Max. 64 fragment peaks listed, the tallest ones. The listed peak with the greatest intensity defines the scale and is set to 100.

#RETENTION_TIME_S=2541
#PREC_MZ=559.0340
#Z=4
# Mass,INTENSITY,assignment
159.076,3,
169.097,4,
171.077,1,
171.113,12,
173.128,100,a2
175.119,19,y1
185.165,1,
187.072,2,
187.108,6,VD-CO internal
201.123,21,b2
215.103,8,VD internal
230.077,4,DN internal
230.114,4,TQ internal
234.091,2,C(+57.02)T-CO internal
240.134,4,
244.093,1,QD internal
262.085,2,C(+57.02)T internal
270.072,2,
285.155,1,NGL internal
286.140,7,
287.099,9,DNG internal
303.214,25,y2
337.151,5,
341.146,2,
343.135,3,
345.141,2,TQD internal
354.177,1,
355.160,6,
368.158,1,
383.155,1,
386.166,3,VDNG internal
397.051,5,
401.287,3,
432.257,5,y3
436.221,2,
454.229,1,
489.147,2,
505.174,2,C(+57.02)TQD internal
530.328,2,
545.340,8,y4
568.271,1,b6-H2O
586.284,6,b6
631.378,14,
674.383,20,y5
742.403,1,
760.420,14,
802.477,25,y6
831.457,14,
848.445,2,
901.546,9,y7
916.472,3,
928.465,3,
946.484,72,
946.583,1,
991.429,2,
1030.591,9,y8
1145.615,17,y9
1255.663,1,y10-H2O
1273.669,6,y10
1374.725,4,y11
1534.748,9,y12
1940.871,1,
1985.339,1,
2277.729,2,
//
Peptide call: SIVDNGLC(+57.02)TQDEVKEIEKR
How sure: very strong, 99%
Mods: carbamidomethylation on C8; Formula: C92H157N27O35S; Mass error: +0.6 ppm; Cleavages seen: 14 of 18; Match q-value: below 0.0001
Further peaks fit a co-eluting peptide: AVDAETELLR/2 at m/z 558.80, with b2 171.11, b3 286.14, y3 401.29, y4 530.33, y5 631.38, y6 760.42, y7 831.46, y8 946.48

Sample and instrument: This sample is of Schistosoma mansoni origin. Sample details: material: esophageal fragment; time: adult, 45 days after mouse infection. Proteins were proteolysed with trypsin.